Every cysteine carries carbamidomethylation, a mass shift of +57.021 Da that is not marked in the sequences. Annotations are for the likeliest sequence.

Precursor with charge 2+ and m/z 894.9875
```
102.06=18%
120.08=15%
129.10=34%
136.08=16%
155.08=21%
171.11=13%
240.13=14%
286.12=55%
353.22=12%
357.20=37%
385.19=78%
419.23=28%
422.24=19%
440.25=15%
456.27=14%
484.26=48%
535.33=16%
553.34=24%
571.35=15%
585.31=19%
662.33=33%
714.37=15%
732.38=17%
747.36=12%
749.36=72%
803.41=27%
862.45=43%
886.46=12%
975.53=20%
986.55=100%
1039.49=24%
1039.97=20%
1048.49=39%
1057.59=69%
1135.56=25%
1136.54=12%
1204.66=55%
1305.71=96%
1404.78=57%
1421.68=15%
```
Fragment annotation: y9+ 986.55, y10+ 1057.59, y11+ 1204.66, y12+ 1305.71, y13+ 1404.78, b2+ 155.08, b3+ 286.12, b4+ 385.19, b5+ 484.26, b6+ 585.31, b7+ 732.38, b8+ 803.41, y1-H2O+ 129.10, b7-H2O+ 714.37, a4+ 357.20, a5+ 456.27, imm. E 102.06, imm. F 120.08
Proposed sequence: PGMVVTFAPVNVTTEVK
Certainty: 90%
Elemental formula: C81H133N19O24S; Theoretical neutral mass: 1787.9492 Da; Error: +6.3 ppm; Explained intensity: 61%; Cleavages seen: 7 of 16; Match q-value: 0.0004; Precursor neutral mass: 1787.960 Da; Order not shown by the fragments: P1-G2, P9-K17

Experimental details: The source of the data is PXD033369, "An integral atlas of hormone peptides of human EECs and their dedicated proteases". This sample is of Homo sapiens origin. Recorded for this sample: genotype: wild type. Digestion was done with trypsin. Acquisition was done on Orbitrap Exploris 480.